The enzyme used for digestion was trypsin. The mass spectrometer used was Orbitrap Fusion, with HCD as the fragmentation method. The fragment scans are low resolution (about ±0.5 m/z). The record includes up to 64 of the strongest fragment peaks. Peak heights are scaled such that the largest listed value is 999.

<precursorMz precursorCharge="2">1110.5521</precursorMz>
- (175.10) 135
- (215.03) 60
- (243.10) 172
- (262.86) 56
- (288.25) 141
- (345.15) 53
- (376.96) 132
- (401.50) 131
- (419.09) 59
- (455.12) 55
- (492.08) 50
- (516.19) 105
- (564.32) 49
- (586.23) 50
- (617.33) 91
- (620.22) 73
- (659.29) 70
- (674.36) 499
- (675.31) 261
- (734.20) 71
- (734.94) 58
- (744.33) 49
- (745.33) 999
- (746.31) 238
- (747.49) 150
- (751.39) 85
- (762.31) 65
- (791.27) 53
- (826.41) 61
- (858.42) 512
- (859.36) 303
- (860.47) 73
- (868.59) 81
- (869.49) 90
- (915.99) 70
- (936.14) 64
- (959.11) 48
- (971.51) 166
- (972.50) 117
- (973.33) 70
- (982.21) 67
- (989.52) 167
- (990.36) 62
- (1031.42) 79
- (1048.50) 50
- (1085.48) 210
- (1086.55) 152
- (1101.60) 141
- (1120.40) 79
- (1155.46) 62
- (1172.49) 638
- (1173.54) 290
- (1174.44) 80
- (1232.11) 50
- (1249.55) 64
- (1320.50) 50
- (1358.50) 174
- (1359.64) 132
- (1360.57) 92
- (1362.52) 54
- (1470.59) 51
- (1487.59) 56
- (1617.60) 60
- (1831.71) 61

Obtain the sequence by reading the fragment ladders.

Converting the precursor at m/z 1110.5521 (2+) to neutral mass gives 2219.090 Da.

y series | from C-terminus | start H2O + H+ (19.018):
y1 175.10: +156.08 = R
y2 288.25: +113.15 = L/I
y3 401.50: +113.25 = L/I
y4 516.19: +114.69 = D
y5 617.33: +101.14 = T
y6 674.36: +57.03 = G
y7 745.33: +70.97 = A
y8 858.42: +113.09 = L/I
y9 971.51: +113.09 = L/I
y10 1085.48: +113.97 = N
y11 1172.49: +87.01 = S
y12 1358.50: +186.01 = W
What remains between the final y ion and the whole peptide (MH+)? 861.60 = an unread stretch

b series read N-terminus first; origin at a proton (1.007):
b2 243.10: +242.09 = a gap that fits E + L/I, or K/Q + N (order open)
b ion 734.20: +491.10 = an unread stretch
b ion 1048.50: +314.30 = a gap that fits K/Q + W (order open)
b ion 1249.55: +201.05 = a gap that fits N + S (order open)
b ion 1362.52: +112.97 = L/I

The complement of y 1358.50 lies 128.40 from b 734.20: K/Q

These steps get as far as [gap 242.09][gap 491.10](K/Q)WSNLLAGTDLLR, leaving the gaps open. I and L are not distinguished.

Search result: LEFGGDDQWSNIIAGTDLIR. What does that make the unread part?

242.09 Da is LE, whose residues add up to 242.127.
491.10 Da is FGGDD, whose residues add up to 491.165.
Peptide mass: 2219.086 Da (calculated).

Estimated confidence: 99%
Assigned peaks: y1 175.10, y2 288.25, y3 401.50, y4 516.19, y5 617.33, y6 674.36, y7 745.33, y8 858.42, y9 971.51, y10 1085.48, y11 1172.49, y12 1358.50, y17++ 915.99, y18++ 989.52, b2 243.10, b7 734.20, b9 1048.50, b11 1249.55, b12 1362.52, y11-NH3 1155.46, y13-H2O++ 734.94, b9-NH3 1031.42, a2 215.03, a4 419.09, prec-H2O++ 1101.60, y6 isotope 675.31, y7 isotope 746.31, y8 isotope 859.36, y9 isotope 972.50, y10 isotope 1086.55, y11 isotope 1173.54, y12 isotope 1359.64